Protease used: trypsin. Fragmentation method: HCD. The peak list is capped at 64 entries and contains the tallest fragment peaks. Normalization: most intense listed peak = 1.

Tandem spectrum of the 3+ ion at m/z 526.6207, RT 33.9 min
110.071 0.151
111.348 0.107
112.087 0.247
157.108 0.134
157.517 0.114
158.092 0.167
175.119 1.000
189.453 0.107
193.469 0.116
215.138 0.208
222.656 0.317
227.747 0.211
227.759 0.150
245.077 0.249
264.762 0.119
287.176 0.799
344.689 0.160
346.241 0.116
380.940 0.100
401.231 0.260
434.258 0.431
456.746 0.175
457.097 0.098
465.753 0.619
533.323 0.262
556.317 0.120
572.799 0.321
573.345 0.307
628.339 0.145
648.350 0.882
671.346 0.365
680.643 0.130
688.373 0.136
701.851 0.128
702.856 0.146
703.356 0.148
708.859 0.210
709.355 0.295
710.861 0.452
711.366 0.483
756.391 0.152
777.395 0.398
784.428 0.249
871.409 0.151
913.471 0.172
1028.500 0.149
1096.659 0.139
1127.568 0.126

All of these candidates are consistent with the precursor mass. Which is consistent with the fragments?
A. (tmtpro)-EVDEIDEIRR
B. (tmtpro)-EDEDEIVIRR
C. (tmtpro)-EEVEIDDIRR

(tmtpro)-EVDEIDEIRR, labeled A. Matched ions (b and y): 13 for A, 4 for B and 4 for C.

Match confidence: confident
Peak labels:
  175.12 y_1
  222.66 y_3^2
  573.35 y_4
  287.18 y_4^2
  688.37 y_5
  344.69 y_5^2
  401.23 y_6^2
  465.75 y_7^2
  572.80 y_9^2
  434.26 b_1
  533.32 b_2
  648.35 b_3
  777.40 b_4
  157.11 y_1-18
  158.09 y_1-17
  556.32 y_4-17
  671.35 y_5-17
  784.43 y_6-17
  913.47 y_7-17
  456.75 y_7-18^2
  1028.50 y_8-17
  1127.57 y_9-17
  245.08 internal-DE
  112.09 immonium R-17